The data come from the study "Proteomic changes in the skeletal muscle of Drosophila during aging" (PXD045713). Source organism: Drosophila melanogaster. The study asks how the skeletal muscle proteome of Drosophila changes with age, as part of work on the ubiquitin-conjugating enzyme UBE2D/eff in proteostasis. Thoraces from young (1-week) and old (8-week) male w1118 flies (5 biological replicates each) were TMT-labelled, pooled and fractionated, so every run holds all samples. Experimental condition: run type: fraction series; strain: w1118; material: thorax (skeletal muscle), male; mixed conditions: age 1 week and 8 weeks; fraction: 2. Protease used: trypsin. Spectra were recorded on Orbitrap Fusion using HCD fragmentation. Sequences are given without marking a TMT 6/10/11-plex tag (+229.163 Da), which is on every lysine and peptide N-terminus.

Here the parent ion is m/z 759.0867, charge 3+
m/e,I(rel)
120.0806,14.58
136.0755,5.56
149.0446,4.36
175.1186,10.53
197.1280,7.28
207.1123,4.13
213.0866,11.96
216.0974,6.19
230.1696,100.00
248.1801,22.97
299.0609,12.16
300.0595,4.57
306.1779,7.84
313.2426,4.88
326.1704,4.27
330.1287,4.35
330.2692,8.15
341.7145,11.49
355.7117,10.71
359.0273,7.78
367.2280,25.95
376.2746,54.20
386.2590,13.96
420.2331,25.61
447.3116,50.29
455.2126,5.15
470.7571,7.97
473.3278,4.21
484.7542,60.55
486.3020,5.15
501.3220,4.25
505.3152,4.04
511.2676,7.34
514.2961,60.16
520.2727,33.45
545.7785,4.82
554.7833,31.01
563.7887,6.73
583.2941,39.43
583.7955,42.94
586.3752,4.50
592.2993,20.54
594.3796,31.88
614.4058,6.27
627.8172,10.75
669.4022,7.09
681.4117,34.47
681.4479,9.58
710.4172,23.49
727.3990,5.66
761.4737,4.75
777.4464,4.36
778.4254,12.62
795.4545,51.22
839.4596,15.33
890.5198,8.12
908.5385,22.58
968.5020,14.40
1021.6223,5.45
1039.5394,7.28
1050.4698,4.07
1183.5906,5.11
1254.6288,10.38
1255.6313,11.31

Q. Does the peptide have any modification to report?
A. No, there is none to report.

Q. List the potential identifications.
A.
#1 HFPVEEASGALLNSFAK	99%

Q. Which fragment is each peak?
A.
Imm-F: 120.08
int(PV): 197.13
int(ASG): 216.10
intact tag: 230.17
b3^2+: 306.18
int(PVE): 326.17
int(EEA): 330.13
b4^2+: 355.71
b1: 367.23
y1: 376.27
b5^2+: 420.23
y2: 447.31
int(PVEE): 455.21
b6^2+: 484.75
a2: 486.30
b7-H2O^2+: 511.27
b2: 514.30
b7^2+: 520.27
b8-H2O^2+: 554.78
b8^2+: 563.79
b9-H2O^2+: 583.29
b9-H2O^2+ iso1: 583.80
b9^2+: 592.30
y3: 594.38
b10^2+: 627.82
y4: 681.41
b4: 710.42
y5-H2O: 777.45
y5-NH3: 778.43
y5: 795.45
b5: 839.46
y6-H2O: 890.52
y6: 908.54
b6: 968.50
y7: 1021.62
b7: 1039.54
b9: 1183.59
b10: 1254.63
b10 iso1: 1255.63

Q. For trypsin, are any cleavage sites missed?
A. Missed cleavages: none.